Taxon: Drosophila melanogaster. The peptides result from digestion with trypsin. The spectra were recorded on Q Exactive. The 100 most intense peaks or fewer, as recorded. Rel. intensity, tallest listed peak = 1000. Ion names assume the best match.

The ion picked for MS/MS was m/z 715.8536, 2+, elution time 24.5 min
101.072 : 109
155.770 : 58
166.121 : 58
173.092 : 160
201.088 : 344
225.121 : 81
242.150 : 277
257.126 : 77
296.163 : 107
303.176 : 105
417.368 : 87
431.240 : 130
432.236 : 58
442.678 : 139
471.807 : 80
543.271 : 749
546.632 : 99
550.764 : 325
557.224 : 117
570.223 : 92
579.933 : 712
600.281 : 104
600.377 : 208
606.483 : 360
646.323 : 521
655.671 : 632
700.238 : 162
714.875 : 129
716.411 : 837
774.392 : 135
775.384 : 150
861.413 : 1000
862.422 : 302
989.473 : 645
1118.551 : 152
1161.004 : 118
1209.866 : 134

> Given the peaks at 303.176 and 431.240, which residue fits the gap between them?
The match is glutamine (Q): gap 128.064, residue mass 128.059.

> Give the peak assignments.
861.41  y7
989.47  y8
646.32  y5
201.09  b2
550.76  y9-17^2
862.42  y7+i
242.15  internal-LQ
173.09  a2
774.39  y6
431.24  y3
101.07  Q immonium
296.16  b3-18
303.18  y2

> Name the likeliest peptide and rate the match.
EALQQSQSQQQR (very high)

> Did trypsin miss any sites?
None were missed.

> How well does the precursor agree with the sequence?
Using the theoretical m/z of 715.8528, one obtains an error of +1.2 ppm.